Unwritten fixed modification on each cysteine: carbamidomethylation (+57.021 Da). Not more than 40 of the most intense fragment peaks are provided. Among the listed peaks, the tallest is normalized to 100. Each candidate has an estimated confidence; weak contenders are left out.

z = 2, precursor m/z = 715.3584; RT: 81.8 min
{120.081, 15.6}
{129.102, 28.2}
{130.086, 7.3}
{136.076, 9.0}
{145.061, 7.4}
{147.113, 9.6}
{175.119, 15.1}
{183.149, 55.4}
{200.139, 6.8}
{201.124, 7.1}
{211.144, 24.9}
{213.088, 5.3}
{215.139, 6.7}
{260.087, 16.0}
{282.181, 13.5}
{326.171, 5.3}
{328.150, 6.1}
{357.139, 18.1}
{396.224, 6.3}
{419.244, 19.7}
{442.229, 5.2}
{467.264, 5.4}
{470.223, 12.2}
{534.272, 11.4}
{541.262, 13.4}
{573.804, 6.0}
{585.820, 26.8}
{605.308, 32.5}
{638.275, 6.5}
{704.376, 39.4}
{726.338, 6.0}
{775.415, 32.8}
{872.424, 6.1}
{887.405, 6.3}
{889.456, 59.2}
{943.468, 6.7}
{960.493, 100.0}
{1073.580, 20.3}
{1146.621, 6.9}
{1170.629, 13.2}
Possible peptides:
- SGDPIANAVADMLR: 99%
PTMs: none; Calculated monoisotopic mass: 1428.7031 Da; Cleavages seen: 11 of 13; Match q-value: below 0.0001; Source protein: Tropomodulin-4 (Tmod4, Q9JLH8); Location: 236-249; Taxon: Mus musculus
Explained peaks:
mz,ion
960.493,y(9)
889.456,y(8)
183.149,internal PI-CO
704.376,y(6)
775.415,y(7)
605.308,y(5)
585.820,y(11)++
211.144,internal PI
1073.580,y(10)
419.244,y(3)
357.139,b(4)
260.087,b(3)
175.119,y(1)
282.181,internal PIA
541.262,b(6)
1170.629,y(11)
470.223,b(5)
534.272,y(4)
145.061,b(2)
943.468,y(9)-NH3
638.275,b(7)-NH3
396.224,internal PIAN
872.424,y(8)-NH3
726.338,b(8)
467.264,internal PIANA
326.171,internal DPI
213.088,internal DP
442.229,a(5)

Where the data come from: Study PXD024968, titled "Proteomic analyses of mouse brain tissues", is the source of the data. The sample derives from Mus musculus. The study examines brain proteome changes in a creatine transporter (Slc6a8) knockout mouse model of creatine transporter deficiency and the effect of intranasal dodecyl creatine ester treatment. Label-free proteomics was done on cortex, hippocampus, cerebellum, brain stem and muscle from wild-type, vehicle-treated knockout and treated knockout mice (8 per group). This run set holds vehicle-treated knockout and wild-type mice. Peptides were produced with trypsin as the protease. Peptides were fragmented with HCD and the spectra were recorded on Q Exactive HF.